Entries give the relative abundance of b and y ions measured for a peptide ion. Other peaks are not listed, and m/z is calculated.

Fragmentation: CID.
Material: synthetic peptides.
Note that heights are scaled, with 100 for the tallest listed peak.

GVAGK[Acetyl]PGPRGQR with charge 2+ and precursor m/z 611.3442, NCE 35
175.119:7.0 y1
228.134:23.0 b3
276.661:6.0 b6++
285.156:21.0 b4
303.178:8.0 y2
305.171:1.0 b7++
335.691:5.0 y6++
353.698:11.0 b8++
360.199:36.0 y3
384.217:100.0 y7++
431.748:2.0 b9++
455.261:43.0 b5
460.259:26.0 b10++
469.270:20.0 y8++
497.781:37.0 y9++
516.300:29.0 y4
524.288:40.0 b11++
533.299:36.0 y10++
552.314:10.0 b6
582.833:55.0 y11++
670.374:5.0 y6
706.388:4.0 b8
767.427:69.0 y7
862.489:29.0 b9
919.511:32.0 b10
937.533:4.0 y8
994.554:5.0 y9
1047.569:78.0 b11
1065.591:36.0 y10

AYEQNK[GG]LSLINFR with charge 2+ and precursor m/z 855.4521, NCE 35
322.187:8.0 y2
364.150:2.0 b3
375.219:2.0 y6++
436.230:58.0 y3
492.209:2.0 b4
549.314:47.0 y4
552.830:2.0 y8++
581.299:3.0 b9++
606.252:6.0 b5
609.851:3.0 y9++
662.398:33.0 y5
673.881:6.0 y10++
738.402:18.0 y11++
749.430:100.0 y6
819.934:5.0 y12++
862.515:53.0 y7
961.474:30.0 b7
1048.506:10.0 b8
1104.652:20.0 y8
1161.590:17.0 b9
1218.695:21.0 y9
1274.674:35.0 b10
1346.754:5.0 y10
1388.717:6.0 b11
1475.797:2.0 y11
1535.785:6.0 b12

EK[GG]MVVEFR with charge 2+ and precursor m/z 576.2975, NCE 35
175.119:5.0 y1
322.187:78.0 y2
372.188:12.0 b2
451.230:100.0 y3
489.242:4.0 b7++
503.228:10.0 b3
511.776:7.0 y7++
550.298:100.0 y4
602.297:4.0 b4
649.367:44.0 y5
701.365:7.0 b5
780.407:76.0 y6
830.408:13.0 b6
977.476:3.0 b7

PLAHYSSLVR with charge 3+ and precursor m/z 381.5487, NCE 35
137.597:5.0 y2++
175.119:15.0 y1
194.139:1.0 y3++
210.124:15.0 b4++
211.144:18.0 b2
237.655:3.0 y4++
274.187:20.0 y2
281.171:4.0 y5++
282.181:16.0 b3
291.655:30.0 b5++
335.171:68.0 b6++
362.703:100.0 y6++
387.271:14.0 y3
419.240:84.0 b4
431.233:45.0 y7++
435.229:5.0 b8++
466.751:90.0 y8++
474.303:88.0 y4
484.764:7.0 b9++
523.293:90.0 y9++
561.336:71.0 y5
582.303:3.0 b5
724.399:20.0 y6
756.367:1.0 b7
869.452:1.0 b8

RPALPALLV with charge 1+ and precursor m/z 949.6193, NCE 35
325.198:3.0 b3
438.282:12.0 b4
512.344:21.0 y5
535.335:7.0 b5
606.372:7.0 b6
625.428:10.0 y6
696.465:1.0 y7
719.456:21.0 b7
793.518:13.0 y8
832.540:100.0 b8

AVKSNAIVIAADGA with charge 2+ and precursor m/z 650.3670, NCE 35
262.103:10.0 y3
299.208:3.0 b3
333.140:8.0 y4
342.706:2.0 b7++
386.240:13.0 b4
392.240:4.0 b8++
404.178:48.0 y5
448.782:9.0 b9++
484.300:21.0 b10++
500.283:8.0 b5
517.262:60.0 y6
519.819:17.0 b11++
565.314:8.0 y12++
571.320:18.0 b6
577.332:48.0 b12++
605.843:17.0 b13++
614.848:9.0 y13++
616.330:54.0 y7
684.404:55.0 b7
729.414:13.0 y8
783.472:73.0 b8
800.451:5.0 y9
896.556:100.0 b9
914.494:4.0 y10
967.594:31.0 b10
1001.526:6.0 y11
1038.631:18.0 b11
1129.621:6.0 y12
1153.658:3.0 b12

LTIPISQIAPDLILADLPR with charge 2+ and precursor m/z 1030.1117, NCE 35
385.256:6.0 y3
500.283:4.0 y4
571.320:5.0 y5
625.392:1.0 b6
653.890:1.0 y12++
684.404:11.0 y6
753.451:3.0 b7
761.435:2.0 y14++
797.488:4.0 y7
866.535:100.0 b8
910.572:4.0 y8
923.046:13.0 y17++
937.572:7.0 b9
1122.652:57.0 y10
1193.689:51.0 y11
1262.735:2.0 b12
1306.773:16.0 y12
1375.820:1.0 b13
1434.832:3.0 y13
1488.904:2.0 b14
1521.864:7.0 y14
1674.968:2.0 b16
1732.000:2.0 y16

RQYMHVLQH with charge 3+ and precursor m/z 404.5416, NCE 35
156.077:72.0 y1
199.113:3.0 y3++
224.619:1.0 b3++
248.648:3.0 y4++
284.135:10.0 y2
285.167:7.0 b2
290.139:1.0 b4++
317.177:19.0 y5++
358.668:100.0 b5++
382.697:37.0 y6++
397.219:30.0 y3
408.203:23.0 b6++
448.230:19.0 b3
464.229:34.0 y7++
496.288:46.0 y4
528.258:63.0 y8++
579.271:53.0 b4
633.347:13.0 y5
716.330:16.0 b5
815.398:3.0 b6
928.482:3.0 b7

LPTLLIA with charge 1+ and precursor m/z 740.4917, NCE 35
312.192:7.0 b3
425.276:25.0 b4
538.360:69.0 b5
627.408:2.0 y6
651.444:100.0 b6

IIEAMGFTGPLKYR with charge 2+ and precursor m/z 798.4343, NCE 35
227.175:5.0 b2
338.182:11.0 y2
356.218:6.0 b3
417.745:3.0 y7++
427.255:11.0 b4
466.277:9.0 y3
491.279:2.0 y8++
519.790:10.0 y9++
558.296:3.0 b5
579.361:2.0 y4
585.310:15.0 y10++
615.317:6.0 b6
620.829:24.0 y11++
629.847:2.0 b12++
676.414:48.0 y5
685.350:75.0 y12++
711.378:6.0 b13++
733.436:54.0 y6
741.892:23.0 y13++
762.385:13.0 b7
834.483:48.0 y7
863.433:5.0 b8
920.455:3.0 b9
981.552:30.0 y8
1017.507:2.0 b10
1038.573:100.0 y9
1130.591:3.0 b11
1169.614:37.0 y10
1240.651:16.0 y11
1258.686:2.0 b12
1369.693:19.0 y12
1421.750:7.0 b13

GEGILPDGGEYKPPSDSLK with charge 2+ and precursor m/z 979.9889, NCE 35
347.229:6.0 y3
357.177:6.0 b4
470.261:9.0 b5
549.288:2.0 y5
567.314:1.0 b6
639.322:11.0 y12++
646.341:6.0 y6
682.341:7.0 b7
696.836:3.0 y13++
705.849:2.0 b14++
739.362:2.0 b8
743.393:100.0 y7
745.362:88.0 y14++
749.365:2.0 b15++
796.384:2.0 b9
801.904:40.0 y15++
850.394:1.0 b17++
858.446:4.0 y16++
871.488:11.0 y8
886.957:31.0 y17++
906.936:2.0 b18++
925.426:8.0 b10
951.478:1.0 y18++
1034.552:14.0 y9
1088.490:9.0 b11
1163.594:4.0 y10
1216.584:34.0 b12
1220.616:4.0 y11
1277.637:37.0 y12
1313.637:2.0 b13
1392.664:3.0 y13
1489.717:72.0 y14
1602.801:7.0 y15
1612.749:9.0 b16

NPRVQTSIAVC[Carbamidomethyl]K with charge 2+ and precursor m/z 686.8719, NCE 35
307.143:47.0 y2
368.204:3.0 b3
392.209:2.0 b7++
406.212:15.0 y3
448.751:5.0 b8++
453.739:2.0 y8++
477.249:23.0 y4
484.270:13.0 b9++
533.804:3.0 b10++
581.324:13.0 y10++
590.333:5.0 y5
595.331:10.0 b5
613.819:4.0 b11++
629.850:12.0 y11++
677.365:36.0 y6
696.379:4.0 b6
778.413:8.0 y7
783.411:8.0 b7
896.495:32.0 b8
906.471:3.0 y8
967.532:51.0 b9
1005.540:7.0 y9
1066.600:100.0 b10
1226.631:19.0 b11

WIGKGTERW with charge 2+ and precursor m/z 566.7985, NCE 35
205.097:9.0 y1
243.147:3.0 b4++
300.171:15.0 b2
322.182:1.0 b6++
357.192:5.0 b3
361.198:9.0 y2
388.706:2.0 y6++
417.217:37.0 y7++
464.754:19.0 b8++
473.759:35.0 y8++
485.287:8.0 b4
490.241:7.0 y3
542.309:5.0 b5
591.289:7.0 y4
643.356:2.0 b6
648.310:56.0 y5
772.399:4.0 b7
776.405:8.0 y6
833.426:100.0 y7
928.500:9.0 b8
946.510:6.0 y8

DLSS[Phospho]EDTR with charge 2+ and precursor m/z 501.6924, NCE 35
175.119:25.0 y1
229.118:35.0 b2
260.622:2.0 y4++
276.167:35.0 y2
316.150:7.0 b3
344.121:4.0 y5++
387.637:20.0 y6++
391.194:15.0 y3
444.179:47.0 y7++
483.149:100.0 b4
520.236:8.0 y4
612.191:8.0 b5
687.234:21.0 y5
727.218:20.0 b6
774.267:63.0 y6
828.266:11.0 b7